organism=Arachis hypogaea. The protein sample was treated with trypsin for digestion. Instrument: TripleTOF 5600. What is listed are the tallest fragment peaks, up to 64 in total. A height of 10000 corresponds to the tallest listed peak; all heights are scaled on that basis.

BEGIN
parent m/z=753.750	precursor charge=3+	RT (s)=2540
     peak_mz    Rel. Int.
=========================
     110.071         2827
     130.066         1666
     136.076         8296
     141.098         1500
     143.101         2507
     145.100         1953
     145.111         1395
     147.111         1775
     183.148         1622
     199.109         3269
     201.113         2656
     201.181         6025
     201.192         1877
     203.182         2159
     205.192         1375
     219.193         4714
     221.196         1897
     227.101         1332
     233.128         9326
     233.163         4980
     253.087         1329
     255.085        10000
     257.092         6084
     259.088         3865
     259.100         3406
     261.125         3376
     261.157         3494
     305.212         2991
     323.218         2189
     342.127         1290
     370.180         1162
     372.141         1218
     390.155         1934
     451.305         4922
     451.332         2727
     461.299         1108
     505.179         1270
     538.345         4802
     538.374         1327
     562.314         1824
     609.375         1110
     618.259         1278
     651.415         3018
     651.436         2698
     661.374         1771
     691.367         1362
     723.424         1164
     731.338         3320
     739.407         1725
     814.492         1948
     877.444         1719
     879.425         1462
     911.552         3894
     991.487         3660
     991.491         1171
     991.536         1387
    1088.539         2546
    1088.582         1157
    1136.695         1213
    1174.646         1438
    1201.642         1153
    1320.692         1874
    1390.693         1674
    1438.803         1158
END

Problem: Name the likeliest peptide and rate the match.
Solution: LFILDHHDPLFPYLSK[iTRAQ8plex]
Match confidence: 99%

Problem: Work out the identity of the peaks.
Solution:
- imm Y, 136.076
- a2, 233.163
- y2, 538.345
- y5, 911.552
- b2, 261.157
- intact tag, 305.212
- imm H, 110.071
- y3, 651.436
- b9, 1088.539
- y4, 814.492
- b6, 739.407
- y14-NH3++, 991.536
- b8, 991.491
- b10, 1201.642

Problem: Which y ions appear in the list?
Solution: y2, y3, y4 and y5.